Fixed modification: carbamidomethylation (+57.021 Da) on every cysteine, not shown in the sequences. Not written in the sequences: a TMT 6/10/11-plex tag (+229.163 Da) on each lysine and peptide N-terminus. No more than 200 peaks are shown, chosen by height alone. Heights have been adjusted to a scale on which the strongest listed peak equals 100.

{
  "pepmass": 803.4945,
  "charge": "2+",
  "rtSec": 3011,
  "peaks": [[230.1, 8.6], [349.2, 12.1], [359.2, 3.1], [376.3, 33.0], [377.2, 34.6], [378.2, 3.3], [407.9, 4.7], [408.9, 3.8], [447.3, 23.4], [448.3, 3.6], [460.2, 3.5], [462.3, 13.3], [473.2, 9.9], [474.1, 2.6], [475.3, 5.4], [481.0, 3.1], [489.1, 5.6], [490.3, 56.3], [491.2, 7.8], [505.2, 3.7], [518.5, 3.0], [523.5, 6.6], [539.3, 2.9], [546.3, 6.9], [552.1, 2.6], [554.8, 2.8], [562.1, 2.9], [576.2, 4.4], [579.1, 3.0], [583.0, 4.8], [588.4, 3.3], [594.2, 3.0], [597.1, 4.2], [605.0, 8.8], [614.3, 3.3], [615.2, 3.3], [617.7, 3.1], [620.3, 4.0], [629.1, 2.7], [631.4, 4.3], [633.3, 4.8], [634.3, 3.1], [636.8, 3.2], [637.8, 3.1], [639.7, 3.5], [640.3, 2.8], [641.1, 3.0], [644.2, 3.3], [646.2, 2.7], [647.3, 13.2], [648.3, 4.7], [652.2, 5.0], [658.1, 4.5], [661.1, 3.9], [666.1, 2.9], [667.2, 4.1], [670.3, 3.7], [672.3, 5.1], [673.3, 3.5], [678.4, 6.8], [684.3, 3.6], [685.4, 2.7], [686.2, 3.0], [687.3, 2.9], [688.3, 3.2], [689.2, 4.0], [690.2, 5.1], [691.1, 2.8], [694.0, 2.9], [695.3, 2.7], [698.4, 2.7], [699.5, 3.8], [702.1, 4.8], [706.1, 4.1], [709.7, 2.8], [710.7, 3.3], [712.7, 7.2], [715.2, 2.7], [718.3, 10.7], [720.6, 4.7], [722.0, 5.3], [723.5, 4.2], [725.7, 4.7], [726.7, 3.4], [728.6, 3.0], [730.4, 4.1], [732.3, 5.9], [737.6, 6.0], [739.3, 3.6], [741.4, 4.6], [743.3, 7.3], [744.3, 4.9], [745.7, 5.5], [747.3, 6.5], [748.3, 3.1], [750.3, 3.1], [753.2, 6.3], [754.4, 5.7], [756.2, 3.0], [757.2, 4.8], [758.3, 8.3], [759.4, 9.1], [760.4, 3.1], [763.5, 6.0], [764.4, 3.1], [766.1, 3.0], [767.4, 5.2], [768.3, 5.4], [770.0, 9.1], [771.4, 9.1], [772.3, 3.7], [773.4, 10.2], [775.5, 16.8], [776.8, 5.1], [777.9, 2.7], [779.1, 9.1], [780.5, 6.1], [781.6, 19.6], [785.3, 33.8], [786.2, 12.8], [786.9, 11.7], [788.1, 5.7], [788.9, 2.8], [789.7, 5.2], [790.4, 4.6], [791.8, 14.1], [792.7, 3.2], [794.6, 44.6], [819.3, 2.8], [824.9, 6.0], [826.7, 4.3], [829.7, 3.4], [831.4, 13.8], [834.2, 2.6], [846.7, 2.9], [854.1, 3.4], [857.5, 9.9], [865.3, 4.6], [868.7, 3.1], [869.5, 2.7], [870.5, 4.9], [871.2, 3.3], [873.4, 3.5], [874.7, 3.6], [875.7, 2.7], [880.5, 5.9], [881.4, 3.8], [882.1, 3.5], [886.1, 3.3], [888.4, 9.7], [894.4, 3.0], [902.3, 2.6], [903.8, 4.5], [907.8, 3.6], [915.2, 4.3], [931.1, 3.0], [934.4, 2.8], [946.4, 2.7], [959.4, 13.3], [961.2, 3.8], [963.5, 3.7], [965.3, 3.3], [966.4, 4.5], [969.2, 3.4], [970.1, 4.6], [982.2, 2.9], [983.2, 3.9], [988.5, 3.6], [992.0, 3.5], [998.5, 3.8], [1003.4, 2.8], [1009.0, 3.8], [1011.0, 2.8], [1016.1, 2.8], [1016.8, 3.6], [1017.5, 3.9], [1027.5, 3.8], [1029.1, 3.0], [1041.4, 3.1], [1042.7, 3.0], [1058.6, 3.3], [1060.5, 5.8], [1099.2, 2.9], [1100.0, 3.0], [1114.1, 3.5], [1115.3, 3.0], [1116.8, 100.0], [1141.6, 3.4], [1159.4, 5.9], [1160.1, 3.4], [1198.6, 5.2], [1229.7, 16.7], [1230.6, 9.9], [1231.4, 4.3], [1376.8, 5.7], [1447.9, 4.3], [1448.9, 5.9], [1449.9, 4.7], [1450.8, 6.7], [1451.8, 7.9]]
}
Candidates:
1. FLPMLQTVAK 99%
Elemental formula: C70[13C]8H130N14[15N]2O17S; Theoretical neutral mass: 1604.9730 Da; Mass error: +0.9 ppm; Cleavages seen: 8 of 9; Protein: Myosin light polypeptide 6 (MYL6, P60660); Position in protein: 70-79; Protein's organism: Homo sapiens; Cleavage: one end was not made by the enzyme; Stretches of unproven order: P3-M4
Interpreted peaks: {"349.2": "a1", "376.3": "y1", "377.2": "b1", "378.2": "b1 M+1", "447.3": "y2", "448.3": "y2 M+1", "462.3": "a2", "473.2": "b2-NH3", "474.1": "b2-NH3 M+1", "490.3": "b2", "491.2": "b2 M+1", "546.3": "y3", "647.3": "y4", "648.3": "y4 M+1", "718.3": "b4", "758.3": "y5-NH3", "775.5": "y5", "794.6": "precursor-H2O^2+", "831.4": "b5", "888.4": "y6", "959.4": "b6", "1060.5": "b7", "1116.8": "y8", "1229.7": "y9"}

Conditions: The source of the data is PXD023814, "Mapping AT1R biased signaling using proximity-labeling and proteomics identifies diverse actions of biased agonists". Sample origin: Homo sapiens. The study maps proteins near the angiotensin II type 1 receptor (AT1R) after stimulation with six ligands of different bias (full agonist, partial agonist, G protein-biased and beta-arrestin-biased agonists) at 90 s, 10 min and 60 min, using APEX peroxidase proximity labeling in receptor-overexpressing cells. Biotinylated proteins were enriched and quantified by multiplexed TMT proteomics, with four independent experiments per time point. Recorded for this sample: material: cells (streptavidin-enriched proximity-labeled proteins); genotype: doxycycline-inducible AT1R-APEX overexpression; extract: biotin-streptavidin enrichment; method: TMT multiplexed labeling, Orbitrap. Proteolysis: trypsin. Fragmentation was carried out by CID. Fragment tolerance: 0.5 m/z.